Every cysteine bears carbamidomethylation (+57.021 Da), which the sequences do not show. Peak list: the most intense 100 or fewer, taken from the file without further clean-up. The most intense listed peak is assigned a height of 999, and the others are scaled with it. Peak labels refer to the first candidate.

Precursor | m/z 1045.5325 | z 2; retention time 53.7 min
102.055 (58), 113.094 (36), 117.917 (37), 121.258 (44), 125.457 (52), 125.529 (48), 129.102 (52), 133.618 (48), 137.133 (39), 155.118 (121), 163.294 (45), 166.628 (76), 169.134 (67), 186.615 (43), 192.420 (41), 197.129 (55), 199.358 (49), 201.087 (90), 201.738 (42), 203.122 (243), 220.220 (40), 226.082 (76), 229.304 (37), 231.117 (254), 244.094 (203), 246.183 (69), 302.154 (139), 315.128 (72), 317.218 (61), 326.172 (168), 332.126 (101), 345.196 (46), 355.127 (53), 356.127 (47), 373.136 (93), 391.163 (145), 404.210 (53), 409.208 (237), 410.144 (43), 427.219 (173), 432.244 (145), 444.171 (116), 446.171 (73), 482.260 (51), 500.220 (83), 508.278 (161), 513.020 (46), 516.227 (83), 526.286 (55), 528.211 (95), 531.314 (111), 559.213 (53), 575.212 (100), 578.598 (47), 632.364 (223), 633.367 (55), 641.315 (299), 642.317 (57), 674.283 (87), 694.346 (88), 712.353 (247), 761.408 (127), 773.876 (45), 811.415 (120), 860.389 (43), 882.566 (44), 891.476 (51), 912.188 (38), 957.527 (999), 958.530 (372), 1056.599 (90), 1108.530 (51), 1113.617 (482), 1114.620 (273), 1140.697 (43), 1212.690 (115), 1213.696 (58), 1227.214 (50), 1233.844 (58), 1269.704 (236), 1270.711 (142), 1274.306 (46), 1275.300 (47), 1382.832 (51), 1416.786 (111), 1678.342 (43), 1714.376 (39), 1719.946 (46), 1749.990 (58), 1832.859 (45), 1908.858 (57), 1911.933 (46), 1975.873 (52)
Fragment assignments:
957.527: y9
1113.617: y11
958.530: y9 isotope
641.315: int PVETVD
1114.620: y11 isotope
231.117: b2
203.122: a2
1269.704: y13
632.364: y6
244.094: int EN
427.219: int PVET
326.172: int PVE
391.163: int NEF
432.244: y4
1270.711: y13 isotope
302.154: b3
761.408: y7
444.171: int AENE
1212.690: y12
1416.786: y14
531.314: y5
332.126: int MAE
528.211: b5-NH3
373.136: int ENE
1056.599: y10
201.087: int AE
674.283: b6
226.082: int EN-H2O
446.171: int MAEN
315.128: int AEN
246.183: y2
169.134: int VP-CO
317.218: y3
102.055: E immonium
1213.696: y12 isotope
642.317: int PVETVD isotope
526.286: int PVETV
197.129: int VP
633.367: y6 isotope
355.127: int ENE-H2O
129.102: y1-H2O
Peptide call: VMAENEFGVGVPVETVDAVK, secure
Modifications: none
Elemental formula: C92H148N22O31S
Precursor mass error: +4.9 ppm
Share of listed intensity explained: 67%
Bonds covered: 14 of 19
From protein: Titin (TTN, Q8WZ42)
Location: 25116-25135

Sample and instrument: Sample species: Homo sapiens. Recorded for this sample: clinical group: histologically normal; time: adult; material: esophagus; extract: basic reversed-phase peptide fractionation; method: basic reversed-phase fractionation, LTQ Orbitrap Velos; fraction: 08. Digested with trypsin. Precursor fragmentation: HCD.